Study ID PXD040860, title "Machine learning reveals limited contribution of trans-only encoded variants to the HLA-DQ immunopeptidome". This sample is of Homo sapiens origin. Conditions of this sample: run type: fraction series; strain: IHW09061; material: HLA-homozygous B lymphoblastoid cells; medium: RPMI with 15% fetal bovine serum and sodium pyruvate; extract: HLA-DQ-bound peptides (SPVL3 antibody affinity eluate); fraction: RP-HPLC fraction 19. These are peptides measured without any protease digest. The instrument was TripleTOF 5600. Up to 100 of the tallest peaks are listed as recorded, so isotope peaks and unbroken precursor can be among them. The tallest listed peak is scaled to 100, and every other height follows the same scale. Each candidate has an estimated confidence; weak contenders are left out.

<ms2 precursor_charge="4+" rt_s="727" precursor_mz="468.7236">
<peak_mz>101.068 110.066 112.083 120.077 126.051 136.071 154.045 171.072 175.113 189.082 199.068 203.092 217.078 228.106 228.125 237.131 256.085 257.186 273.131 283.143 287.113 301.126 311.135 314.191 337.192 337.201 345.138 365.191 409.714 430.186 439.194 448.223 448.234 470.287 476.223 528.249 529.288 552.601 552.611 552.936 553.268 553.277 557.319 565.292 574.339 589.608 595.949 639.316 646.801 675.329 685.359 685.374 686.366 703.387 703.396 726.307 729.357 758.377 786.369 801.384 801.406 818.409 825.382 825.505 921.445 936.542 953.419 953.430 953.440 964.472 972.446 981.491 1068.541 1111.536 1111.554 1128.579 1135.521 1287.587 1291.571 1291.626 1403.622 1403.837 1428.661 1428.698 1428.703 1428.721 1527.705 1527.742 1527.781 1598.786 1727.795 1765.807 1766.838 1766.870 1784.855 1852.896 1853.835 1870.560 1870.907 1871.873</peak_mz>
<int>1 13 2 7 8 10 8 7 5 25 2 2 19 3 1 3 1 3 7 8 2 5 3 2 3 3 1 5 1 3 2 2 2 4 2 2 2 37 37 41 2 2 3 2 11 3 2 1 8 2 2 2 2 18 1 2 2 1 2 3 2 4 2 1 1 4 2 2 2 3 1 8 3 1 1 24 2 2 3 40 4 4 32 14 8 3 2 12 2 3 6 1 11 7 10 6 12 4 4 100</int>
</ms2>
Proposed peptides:
1. SEGAVHYFYDESGVRR | 0.99
PTMs: none | Elemental formula: C82H118N24O27 | Calculated monoisotopic mass: 1870.8598 Da | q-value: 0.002 | Source protein: Pecanex-like protein 3 (PCNX3, Q9H6A9) | Residues: 658-673 | Species: Homo sapiens
Assignments:
- precursor, 1871.873
- y14^3 13C, 552.936
- y10, 1291.626
- y14^3, 552.601
- y11, 1428.661
- a2, 189.082
- y9, 1128.579
- b2, 217.078
- y6, 703.387
- y12, 1527.742
- y5, 574.339
- y15-H2O, 1766.838
- y15, 1784.855
- y8, 981.491
- y1, 175.113
- internal GAVH, 365.191
- y7, 818.409
- y13, 1598.786
- y5-NH3, 557.319
- y8-NH3, 964.472
- y7-NH3, 801.384
- y14^3 13C2, 553.268
- b2-H2O, 199.068
- y14^3 13C2, 553.277
- b7-H2O, 726.307
- y2-NH3, 314.191
- y6-H2O, 685.374
- y9-NH3, 1111.536
- y7^2, 409.714
- b4, 345.138
- b3-H2O, 256.085